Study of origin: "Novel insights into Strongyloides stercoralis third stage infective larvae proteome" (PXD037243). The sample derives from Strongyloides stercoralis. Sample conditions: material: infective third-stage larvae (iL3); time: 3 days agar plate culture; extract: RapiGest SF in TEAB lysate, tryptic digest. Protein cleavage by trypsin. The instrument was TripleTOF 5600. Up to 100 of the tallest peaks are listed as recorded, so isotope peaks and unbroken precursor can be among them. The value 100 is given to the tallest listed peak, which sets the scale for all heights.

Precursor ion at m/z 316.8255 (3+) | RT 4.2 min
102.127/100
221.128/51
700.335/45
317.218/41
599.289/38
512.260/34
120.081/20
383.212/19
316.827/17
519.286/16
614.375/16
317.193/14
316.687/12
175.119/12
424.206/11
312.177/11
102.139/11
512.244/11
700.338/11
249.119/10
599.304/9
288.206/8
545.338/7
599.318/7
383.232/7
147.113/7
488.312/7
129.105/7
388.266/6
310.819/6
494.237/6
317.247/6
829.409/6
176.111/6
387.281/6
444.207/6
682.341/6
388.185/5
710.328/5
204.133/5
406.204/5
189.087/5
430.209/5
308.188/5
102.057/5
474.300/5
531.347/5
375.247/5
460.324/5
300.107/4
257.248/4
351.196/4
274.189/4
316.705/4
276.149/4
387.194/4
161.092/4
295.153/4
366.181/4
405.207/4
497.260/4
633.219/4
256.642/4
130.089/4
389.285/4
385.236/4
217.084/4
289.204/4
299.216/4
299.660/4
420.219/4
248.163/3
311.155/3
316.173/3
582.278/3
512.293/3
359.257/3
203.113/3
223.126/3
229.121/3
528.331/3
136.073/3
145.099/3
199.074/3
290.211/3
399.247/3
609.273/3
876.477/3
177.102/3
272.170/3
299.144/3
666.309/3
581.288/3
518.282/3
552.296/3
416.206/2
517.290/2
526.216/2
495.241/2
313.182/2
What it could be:
* TFTSEAHR: 0.99
Formula: C40H61N13O14 | Theoretical neutral mass: 947.4461 Da | Matched intensity: 28% | Bonds covered: 7 of 7 | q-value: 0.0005 | Precursor neutral mass: 947.455 Da | Residues whose order the peaks leave open: none
Fragment assignments: 120.08: imm. F | 175.12: y1 | 221.13: a2 | 249.12: b2 | 295.15: y2-17 | 310.82: parent-18^3+ | 311.16: parent-18^3+ iso1 | 312.18: y2 | 313.18: y2 iso1 | 383.21: y3 | 424.21: y7^2+ | 512.26: y4 | 599.29: y5 | 700.34: y6